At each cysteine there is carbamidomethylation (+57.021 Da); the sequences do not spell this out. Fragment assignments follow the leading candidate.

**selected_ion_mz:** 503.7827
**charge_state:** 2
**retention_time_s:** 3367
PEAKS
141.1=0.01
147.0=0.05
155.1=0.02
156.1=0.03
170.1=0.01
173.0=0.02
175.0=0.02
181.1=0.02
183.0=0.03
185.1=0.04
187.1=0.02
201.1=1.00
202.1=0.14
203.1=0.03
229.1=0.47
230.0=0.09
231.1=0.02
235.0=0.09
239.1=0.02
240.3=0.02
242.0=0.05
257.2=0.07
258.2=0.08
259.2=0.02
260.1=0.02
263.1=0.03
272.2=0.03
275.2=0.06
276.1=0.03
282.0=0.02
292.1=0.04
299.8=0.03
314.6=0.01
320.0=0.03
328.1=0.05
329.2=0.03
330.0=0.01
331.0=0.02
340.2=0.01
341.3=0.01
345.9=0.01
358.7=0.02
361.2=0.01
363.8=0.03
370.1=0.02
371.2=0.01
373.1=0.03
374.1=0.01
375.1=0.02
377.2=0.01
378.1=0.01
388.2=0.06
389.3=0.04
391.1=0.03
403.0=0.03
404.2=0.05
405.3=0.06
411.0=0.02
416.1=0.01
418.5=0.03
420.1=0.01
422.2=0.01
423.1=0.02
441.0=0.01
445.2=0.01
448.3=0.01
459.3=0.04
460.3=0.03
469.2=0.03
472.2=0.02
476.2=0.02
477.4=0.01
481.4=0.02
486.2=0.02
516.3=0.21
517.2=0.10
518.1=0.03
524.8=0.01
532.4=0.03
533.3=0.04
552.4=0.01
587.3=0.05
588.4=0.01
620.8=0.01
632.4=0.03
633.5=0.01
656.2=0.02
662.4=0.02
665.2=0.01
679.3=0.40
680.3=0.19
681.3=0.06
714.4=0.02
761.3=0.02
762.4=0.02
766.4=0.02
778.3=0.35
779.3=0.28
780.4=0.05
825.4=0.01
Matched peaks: y1 +K = 147.0 | y2 +Q = 275.2 | y3 +L = 388.2 | y4 +A = 459.3 | y5 +G = 516.3 | y6 +Y = 679.3 | y7 +V = 778.3 | b2 +DI = 229.1 | b3 +V = 328.1 | y2-NH3 = 258.2 | a2 = 201.1 | y5 13C = 517.2 | y6 13C = 680.3
Assignment: DIVYGALQK (prob. 0.99)
Modifications: none
Theoretical neutral mass: 1005.5495 Da
Explained intensity: 54%
Backbone bonds with an ion: 7 of 8
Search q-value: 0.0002
From protein: Aminotransferase (HMPREF0389_00493, D6GSD5)
Location: 299-307
Species: Filifactor alocis
Neutral mass: 1005.551 Da

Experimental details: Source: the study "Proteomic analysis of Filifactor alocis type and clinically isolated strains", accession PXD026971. Source species: Filifactor alocis. The sample: material: cells; medium: fastidious anaerobe agar; time: 3 days; extract: tryptic digest (PreOmics iST). The peptides result from digestion with trypsin. Tandem mass spectra were obtained on Orbitrap Fusion by means of HCD fragmentation. Fragment masses are of low resolution, good to about 0.5 m/z.